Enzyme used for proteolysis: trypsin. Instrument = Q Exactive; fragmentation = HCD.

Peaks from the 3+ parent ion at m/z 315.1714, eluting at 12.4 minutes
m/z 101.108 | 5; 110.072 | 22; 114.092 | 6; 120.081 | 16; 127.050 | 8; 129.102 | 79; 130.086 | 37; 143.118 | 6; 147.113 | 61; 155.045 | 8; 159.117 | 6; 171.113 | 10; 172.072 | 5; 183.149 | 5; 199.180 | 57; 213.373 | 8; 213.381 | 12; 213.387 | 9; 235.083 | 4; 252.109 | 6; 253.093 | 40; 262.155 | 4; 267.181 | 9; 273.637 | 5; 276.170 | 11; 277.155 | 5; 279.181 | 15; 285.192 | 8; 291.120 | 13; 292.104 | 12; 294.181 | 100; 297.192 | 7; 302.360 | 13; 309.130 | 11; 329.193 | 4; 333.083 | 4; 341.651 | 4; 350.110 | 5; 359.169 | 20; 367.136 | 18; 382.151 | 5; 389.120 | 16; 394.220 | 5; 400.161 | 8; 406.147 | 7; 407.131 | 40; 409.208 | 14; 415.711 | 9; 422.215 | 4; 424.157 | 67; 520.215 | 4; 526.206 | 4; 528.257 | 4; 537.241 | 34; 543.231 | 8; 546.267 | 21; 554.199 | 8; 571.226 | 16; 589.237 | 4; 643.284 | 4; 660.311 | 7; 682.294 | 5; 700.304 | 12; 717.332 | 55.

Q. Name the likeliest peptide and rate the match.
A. IIGNHDFK
Certainty: 99%

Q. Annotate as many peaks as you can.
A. 147.113 (y1), 294.181 (y2), 409.208 (y3), 546.267 (y4), 273.637 (y4²⁺), 660.311 (y5), 717.332 (y6), 359.169 (y6²⁺), 415.711 (y7²⁺), 129.102 (y1-H2O), 130.086 (y1-NH3), 276.170 (y2-H2O), 277.155 (y2-NH3), 528.257 (y4-H2O), 643.284 (y5-NH3), 700.304 (y6-NH3), 199.180 (a2), 143.118 (internal IG-CO), 171.113 (internal IG), 172.072 (internal GN), 252.109 (internal NH), 253.093 (internal HD), 309.130 (internal GNH), 367.136 (internal NHD), 400.161 (internal HDF), 422.215 (internal IGNH), 424.157 (internal GNHD), 101.108 (K immonium), 110.072 (H immonium), 120.081 (F immonium)

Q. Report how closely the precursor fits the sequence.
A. Against the calculated m/z of 315.1714, the error is +0.1 ppm.

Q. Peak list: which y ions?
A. y1, y2, y3, y4, y5, y6 and y7.

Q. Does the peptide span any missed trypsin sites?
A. The peptide contains none.